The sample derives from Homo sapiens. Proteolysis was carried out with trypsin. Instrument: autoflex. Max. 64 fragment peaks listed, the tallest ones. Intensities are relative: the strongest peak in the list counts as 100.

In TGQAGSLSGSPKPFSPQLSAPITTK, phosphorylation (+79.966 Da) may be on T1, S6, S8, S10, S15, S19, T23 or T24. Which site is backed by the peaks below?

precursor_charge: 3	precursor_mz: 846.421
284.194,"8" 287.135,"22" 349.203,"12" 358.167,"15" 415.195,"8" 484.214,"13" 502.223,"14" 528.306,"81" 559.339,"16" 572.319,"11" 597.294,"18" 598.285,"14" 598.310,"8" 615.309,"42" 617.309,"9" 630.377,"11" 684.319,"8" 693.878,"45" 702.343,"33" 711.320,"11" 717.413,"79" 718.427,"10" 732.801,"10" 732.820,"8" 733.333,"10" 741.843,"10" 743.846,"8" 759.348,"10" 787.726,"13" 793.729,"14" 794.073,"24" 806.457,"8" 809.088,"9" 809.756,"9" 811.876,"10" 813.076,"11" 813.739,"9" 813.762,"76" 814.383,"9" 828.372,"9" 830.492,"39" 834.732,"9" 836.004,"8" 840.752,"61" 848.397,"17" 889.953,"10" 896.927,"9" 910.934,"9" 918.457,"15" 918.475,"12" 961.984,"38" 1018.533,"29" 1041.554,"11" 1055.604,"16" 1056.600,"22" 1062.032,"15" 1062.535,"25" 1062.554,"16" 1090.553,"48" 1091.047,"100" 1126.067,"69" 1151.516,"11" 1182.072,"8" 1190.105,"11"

S10, not S8, is consistent with b8 at 702.343, y16(2+) at 889.953 and y17(2+) at 918.475. b7 at 615.309, b8 at 702.343 and y18(2+) at 961.984 will fit S10 but will not fit S6. S10 accounts for y13(2+) at 693.878, y15(2+) at 806.457 and b12 at 1151.516, which S15 cannot do. The modification sits at S10, so the peptide is TGQAGSLSGS(ph)PKPFSPQLSAPITTK.

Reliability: near certain, 98%
Fragment annotation: 287.135 [b3], 349.203 [y3], 358.167 [b4], 415.195 [b5], 484.214 [b6-H2O], 502.223 [b6], 528.306 [y10(2+)], 559.339 [y5], 597.294 [b7-H2O], 598.285 [b7-NH3], 615.309 [b7], 630.377 [y6], 684.319 [b8-H2O], 693.878 [y13(2+)], 702.343 [b8], 717.413 [y7], 732.820 [b15-H2O(2+)], 733.333 [b15-NH3(2+)], 741.843 [b15(2+)], 759.348 [b9], 806.457 [y15(2+)], 813.762 [prec-H3PO4(3+)], 828.372 [b10-H3PO4], 830.492 [y8], 840.752 [prec-NH3(3+)], 889.953 [y16(2+)], 910.934 [b18(2+)], 918.475 [y17(2+)], 961.984 [y18(2+)], 1018.533 [y19(2+)], 1041.554 [y21-H3PO4(2+)], 1055.604 [y10], 1062.032 [y20(2+)], 1062.535 [y20(2+) 13C], 1090.553 [y21(2+)], 1091.047 [y21(2+) 13C], 1126.067 [y22(2+)], 1151.516 [b12], 1190.105 [y23(2+)]